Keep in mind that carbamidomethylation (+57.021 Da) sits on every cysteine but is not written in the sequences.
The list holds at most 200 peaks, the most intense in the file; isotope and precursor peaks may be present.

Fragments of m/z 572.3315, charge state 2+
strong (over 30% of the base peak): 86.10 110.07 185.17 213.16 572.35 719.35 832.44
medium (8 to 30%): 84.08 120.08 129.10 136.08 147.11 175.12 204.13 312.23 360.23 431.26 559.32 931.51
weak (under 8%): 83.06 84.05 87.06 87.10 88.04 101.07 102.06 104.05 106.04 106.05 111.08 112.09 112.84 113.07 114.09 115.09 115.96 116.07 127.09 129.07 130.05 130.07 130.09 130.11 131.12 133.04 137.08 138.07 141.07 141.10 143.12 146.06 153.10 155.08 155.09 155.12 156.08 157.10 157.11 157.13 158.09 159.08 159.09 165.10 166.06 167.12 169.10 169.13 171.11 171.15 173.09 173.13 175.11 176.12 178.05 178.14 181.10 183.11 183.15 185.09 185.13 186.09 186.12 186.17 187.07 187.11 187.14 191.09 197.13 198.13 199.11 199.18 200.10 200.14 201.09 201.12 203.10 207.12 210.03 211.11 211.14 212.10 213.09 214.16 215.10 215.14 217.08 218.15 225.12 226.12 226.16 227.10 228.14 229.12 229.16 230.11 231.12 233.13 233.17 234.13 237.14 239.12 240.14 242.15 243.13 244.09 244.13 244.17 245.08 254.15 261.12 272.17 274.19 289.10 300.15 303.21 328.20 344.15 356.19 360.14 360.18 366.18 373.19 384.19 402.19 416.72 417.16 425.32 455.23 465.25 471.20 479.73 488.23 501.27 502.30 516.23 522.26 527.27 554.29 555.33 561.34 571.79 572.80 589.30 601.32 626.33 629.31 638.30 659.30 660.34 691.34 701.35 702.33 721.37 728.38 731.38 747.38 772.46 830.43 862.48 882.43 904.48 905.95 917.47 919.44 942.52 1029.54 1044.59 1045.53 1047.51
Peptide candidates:
* VLVLCGAAGVGK - 99%
Modified residues: only the fixed ones; Precursor error: +0.2 ppm; Explained intensity: 52%; Backbone bonds with an ion: 11 of 11; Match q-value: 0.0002; From protein: ATP-binding protein (SRIMR7_37945, A0ABY3ZCD8); Position in protein: 14-25; Species: Streptomyces rimosus; Neutral mass: 1142.648 Da
Ion assignments: 147.11 (y1 +K) | 204.13 (y2 +G) | 303.21 (y3 +V) | 360.23 (y4 +G) | 431.26 (y5 +A) | 502.30 (y6 +A) | 559.32 (y7 +G) | 719.35 (y8 +C) | 360.18 (y8++) | 832.44 (y9 +L) | 416.72 (y9++) | 931.51 (y10 +V) | 1044.59 (y11 +L) | 213.16 (b2 +VL) | 312.23 (b3 +V) | 425.32 (b4 +L) | 129.10 (y1-H2O) | 130.09 (y1-NH3) | 186.12 (y2-H2O) | 187.11 (y2-NH3) | 702.33 (y8-NH3) | 185.17 (a2) | 101.07 (internal GA-CO) | 129.07 (internal GA) | 157.10 (internal GV) | 200.10 (internal GAA) | 228.14 (internal AGV) | 289.10 (internal CGA) | 360.14 (internal CGAA) | 373.19 (internal VLC) | 84.08 (immonium K-NH3) | 86.10 (immonium L/I) | 133.04 (immonium C(cam)) | 87.10 (immonium L/I 13C) | 186.17 (a2 13C) | 214.16 (b2 13C)

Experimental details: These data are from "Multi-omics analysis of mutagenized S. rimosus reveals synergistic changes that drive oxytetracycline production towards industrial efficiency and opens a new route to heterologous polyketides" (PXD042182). The specimen is from Streptomyces rimosus subsp. rimosus. Sample conditions: material: cells. The digestion used trypsin. Spectra were acquired on Q Exactive HF. Charge deconvolution was applied to those fragments whose charge was readable.